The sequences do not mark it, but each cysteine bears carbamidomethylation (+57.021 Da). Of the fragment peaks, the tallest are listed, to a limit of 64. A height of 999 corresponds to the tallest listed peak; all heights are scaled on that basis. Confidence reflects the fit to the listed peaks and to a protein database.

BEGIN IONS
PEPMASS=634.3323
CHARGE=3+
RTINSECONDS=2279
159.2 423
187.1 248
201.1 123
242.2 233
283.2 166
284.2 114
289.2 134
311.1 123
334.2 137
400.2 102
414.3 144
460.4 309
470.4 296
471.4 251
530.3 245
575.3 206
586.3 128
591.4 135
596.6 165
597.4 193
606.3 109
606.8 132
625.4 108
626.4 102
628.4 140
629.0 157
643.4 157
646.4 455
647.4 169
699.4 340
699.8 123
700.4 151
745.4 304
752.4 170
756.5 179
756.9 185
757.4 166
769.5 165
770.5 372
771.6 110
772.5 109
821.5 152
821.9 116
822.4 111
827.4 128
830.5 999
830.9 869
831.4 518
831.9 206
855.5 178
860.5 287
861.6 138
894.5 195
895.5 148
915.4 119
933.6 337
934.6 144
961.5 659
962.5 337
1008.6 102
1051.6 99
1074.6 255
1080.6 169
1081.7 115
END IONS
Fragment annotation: y4 at 460.4 | y6 +AD at 646.4 | y7 +V at 745.4 | y8 +D at 860.5 | y9 +T at 961.5 | y10 +L at 1074.6 | y11^2+ +H at 606.3 | y13^2+ +AD at 699.4 | y15^2+ +FD at 830.5 | y16^2+ +K at 894.5 | b2 +IK at 242.2 | b7 at 827.4 | b7^2+ at 414.3 | y5 or b5 at 575.3 | y14^2+ or b14^2+ at 756.9 | y6 13C at 647.4 | y8 13C at 861.6 | y9 13C at 962.5
Suggested sequence: IKFDADHLTDVADAITR (99%)
Modifications: none | Calculated mass: 1899.9690 Da | Mass error: +3.2 ppm | Share of listed intensity explained: 38% | Taxon: Nitrosopumilus maritimus

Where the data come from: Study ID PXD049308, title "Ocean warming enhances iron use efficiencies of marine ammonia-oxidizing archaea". Sample origin: Nitrosopumilus maritimus SCM1. Digestion of the proteins employed trypsin. Acquired on Orbitrap Fusion. Fragment m/z values are accurate only to about 0.5.